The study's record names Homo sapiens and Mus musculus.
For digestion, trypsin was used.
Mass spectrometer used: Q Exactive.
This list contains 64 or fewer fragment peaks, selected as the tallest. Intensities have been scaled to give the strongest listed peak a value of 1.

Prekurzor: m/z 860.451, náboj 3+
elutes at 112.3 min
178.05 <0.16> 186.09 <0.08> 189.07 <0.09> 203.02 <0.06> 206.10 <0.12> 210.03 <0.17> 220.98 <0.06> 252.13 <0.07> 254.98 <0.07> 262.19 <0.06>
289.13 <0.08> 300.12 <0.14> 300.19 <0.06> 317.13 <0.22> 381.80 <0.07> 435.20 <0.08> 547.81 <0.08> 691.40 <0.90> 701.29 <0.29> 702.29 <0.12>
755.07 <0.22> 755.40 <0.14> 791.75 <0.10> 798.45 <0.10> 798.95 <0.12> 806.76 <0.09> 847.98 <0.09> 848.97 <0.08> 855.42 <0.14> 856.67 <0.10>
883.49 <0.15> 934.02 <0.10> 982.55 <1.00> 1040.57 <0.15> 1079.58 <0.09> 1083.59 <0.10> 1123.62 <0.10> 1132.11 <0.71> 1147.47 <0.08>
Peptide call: MGQPSDPTAVVDPQTRVLGVENLR
Certainty: fairly confident
Runners-up: none
Molecular formula: C109H183N33O37S
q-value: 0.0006
Source protein: Choline dehydrogenase, mitochondrial (CHDH, Q8NE62)
Residues: 518-541
Measured neutral mass: 2578.331 Da
Residues whose order the peaks leave open: M1-G2, S5-D6, V11-D12, P13-R24
What each peak is: 982.55 (y18^2), 691.40 (y12^2), 1132.11 (y21^2), 755.07 (y21^3), 317.13 (b3), 883.49 (y16^2), 300.12 (int. PSD), 798.95 (y14^2+i), 1083.59 (y20^2), 934.02 (y17^2), 798.45 (y14^2), 847.98 (y15^2), 189.07 (b2), 289.13 (a3), 186.09 (int. GQ)